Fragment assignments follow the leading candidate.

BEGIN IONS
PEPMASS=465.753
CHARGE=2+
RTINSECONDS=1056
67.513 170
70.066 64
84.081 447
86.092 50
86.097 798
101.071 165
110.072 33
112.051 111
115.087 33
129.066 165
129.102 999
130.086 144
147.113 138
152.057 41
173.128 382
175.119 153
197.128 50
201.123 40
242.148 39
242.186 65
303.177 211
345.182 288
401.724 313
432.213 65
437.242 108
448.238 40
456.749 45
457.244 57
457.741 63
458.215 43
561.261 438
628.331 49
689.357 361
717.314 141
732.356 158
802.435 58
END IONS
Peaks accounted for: y1 +R (175.119), y2 +Q (303.177), y4 +EE (561.261), y5 +K (689.357), y5++ (345.182), y6 +L (802.435), y6++ (401.724), y7++ +A (437.242), b2 +GA (129.066), b3 +L (242.148), b6 +KEE (628.331), a2 (101.071), prec-H2O++ (456.749), prec-NH3++ (457.244), LK internal (242.186), Imm-K-NH3 (84.081), Imm-L/I (86.097), prec-NH3++ isotope (457.741)
Proposed sequence: GALKEEQR (0.99)
Modified residues: none
Calculated monoisotopic mass: 929.4930 Da
Matched intensity: 59%
Bonds covered: 6 of 7
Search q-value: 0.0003

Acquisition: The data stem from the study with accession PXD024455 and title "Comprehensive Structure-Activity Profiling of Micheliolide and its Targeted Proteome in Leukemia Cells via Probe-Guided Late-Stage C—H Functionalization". Species: Homo sapiens. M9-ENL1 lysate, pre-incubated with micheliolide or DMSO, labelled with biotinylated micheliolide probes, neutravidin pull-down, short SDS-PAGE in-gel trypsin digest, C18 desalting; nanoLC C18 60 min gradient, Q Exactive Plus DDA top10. Sample conditions: strain: M9-ENL1; material: cell lysate; extract: neutravidin pull-down with biotinylated micheliolide probe. Peptides were generated by digestion with trypsin. Run on Q Exactive Plus, fragmented with HCD.